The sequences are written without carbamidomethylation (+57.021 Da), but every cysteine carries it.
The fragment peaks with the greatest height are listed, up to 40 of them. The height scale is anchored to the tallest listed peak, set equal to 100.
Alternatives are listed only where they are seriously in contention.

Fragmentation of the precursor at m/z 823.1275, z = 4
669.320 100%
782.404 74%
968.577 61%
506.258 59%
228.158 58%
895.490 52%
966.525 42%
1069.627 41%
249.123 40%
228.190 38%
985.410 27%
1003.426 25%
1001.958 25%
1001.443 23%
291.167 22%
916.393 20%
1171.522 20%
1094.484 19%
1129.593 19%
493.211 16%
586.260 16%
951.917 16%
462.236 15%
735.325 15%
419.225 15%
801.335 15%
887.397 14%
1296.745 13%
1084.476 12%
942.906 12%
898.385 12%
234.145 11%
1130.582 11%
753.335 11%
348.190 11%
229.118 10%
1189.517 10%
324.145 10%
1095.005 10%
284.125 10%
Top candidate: SPHWGSTYSVSVVETDYDQYALLYSQGSK and a sodium ion in place of a proton (+21.982 Da), position not fixed by the fragments (prob. 0.90)
From protein: Prostaglandin-H2 D-isomerase (PTGDS, P41222) | Protein's organism: Homo sapiens | Observed mass: 3288.481 Da
Annotated peaks:
669.320 100% <y6>
782.404 74% <y7>
968.577 61% <?>
506.258 59% <y5>
228.158 58% <?>
895.490 52% <y8>
966.525 42% <y9>
1069.627 41% <?>
249.123 40% <?>
228.190 38% <?>
985.410 27% <b9-18>
1003.426 25% <b9>
1001.958 25% <?>
1001.443 23% <?>
291.167 22% <y3>
916.393 20% <b8>
1171.522 20% <b11-18>
1094.484 19% <?>
1129.593 19% <y10>
493.211 16% <b9-18(2+)>
586.260 16% <b11-18(2+)>
951.917 16% <y16(2+)>
462.236 15% <?>
735.325 15% <b7-18>
419.225 15% <y4>
801.335 15% <?>
887.397 14% <y15(2+)>
1296.745 13% <?>
1084.476 12% <b10-18>
942.906 12% <y16-18(2+)>
898.385 12% <b8-18>
234.145 11% <y2>
1130.582 11% <?>
753.335 11% <b7>
348.190 11% <internal YAL>
229.118 10% <internal VE>
1189.517 10% <b11>
324.145 10% <internal HW>
1095.005 10% <?>
284.125 10% <?>

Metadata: The biological source of the sample is Homo sapiens. The digesting enzyme was trypsin. Fragmented by HCD.